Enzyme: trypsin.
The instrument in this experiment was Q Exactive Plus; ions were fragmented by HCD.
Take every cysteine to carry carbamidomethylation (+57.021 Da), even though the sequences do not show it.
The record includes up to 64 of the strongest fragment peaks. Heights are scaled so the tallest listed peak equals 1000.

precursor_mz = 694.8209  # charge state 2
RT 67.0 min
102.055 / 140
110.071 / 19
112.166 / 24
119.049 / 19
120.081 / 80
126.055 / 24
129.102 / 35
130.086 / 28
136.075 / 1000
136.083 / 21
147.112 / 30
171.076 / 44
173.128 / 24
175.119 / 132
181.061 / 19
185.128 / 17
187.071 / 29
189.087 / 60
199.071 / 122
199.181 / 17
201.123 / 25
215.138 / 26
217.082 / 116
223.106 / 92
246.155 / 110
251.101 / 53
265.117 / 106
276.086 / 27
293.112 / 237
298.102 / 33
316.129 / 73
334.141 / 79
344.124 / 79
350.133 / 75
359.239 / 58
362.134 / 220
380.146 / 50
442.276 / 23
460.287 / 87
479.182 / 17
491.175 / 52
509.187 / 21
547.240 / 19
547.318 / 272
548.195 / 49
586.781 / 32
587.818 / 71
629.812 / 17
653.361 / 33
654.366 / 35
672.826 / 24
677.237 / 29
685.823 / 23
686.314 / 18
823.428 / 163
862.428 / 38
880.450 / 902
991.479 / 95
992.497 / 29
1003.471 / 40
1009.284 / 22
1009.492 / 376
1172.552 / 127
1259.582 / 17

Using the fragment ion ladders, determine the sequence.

The precursor, m/z 694.8209 with charge state 2+, has neutral mass 1387.627 Da.

Take water plus a proton (19.018) as the start and read the y series from the C-terminus:
y1 175.119: +156.101 = R
y2 246.155: +71.036 = A
y3 359.239: +113.084 = L/I
y4 460.287: +101.048 = T
y5 547.318: +87.031 = S
y7 823.428: +276.110 = tentatively E + F, order unknown
y8 880.450: +57.022 = G
y9 1009.492: +129.042 = E
y10 1172.552: +163.060 = Y
y11 1259.582: +87.030 = S
Remaining mass between the last y ion and MH+: 129.05 = E

b fragments, read from the N-terminus, starting with one proton (1.007):
b2 217.082: +216.075 = tentatively D + T, or E + S, order unknown
b3 380.146: +163.064 = Y
b4 509.187: +129.041 = E

From these steps alone: ESYEG<276.110>STLAR. Read L as L or I.

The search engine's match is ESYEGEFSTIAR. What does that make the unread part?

276.110 = EF (calculated 276.111)
Total: 1387.626 Da calculated, 1387.627 Da from the precursor.

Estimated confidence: 0.99
Assigned peaks:
102.055  a1
120.081  imm. F
136.075  imm. Y
175.119  y1
185.128  int IA
187.071  int EG
189.087  a2
199.071  b2-H2O
215.138  int TI
217.082  b2
223.106  int SY-CO
246.155  y2
251.101  int SY
265.117  int YE-CO
293.112  int YE
316.129  int GEF-H2O
334.141  int GEF
350.133  int YEG
359.239  y3
362.134  b3-H2O
380.146  b3
442.276  y4-H2O
460.287  y4
491.175  b4-H2O
509.187  b4
547.318  y5
548.195  b5-H2O
586.781  y10++
677.237  b6-H2O
823.428  y7
880.450  y8
991.479  y9-H2O
1009.492  y9
1172.552  y10
1259.582  y11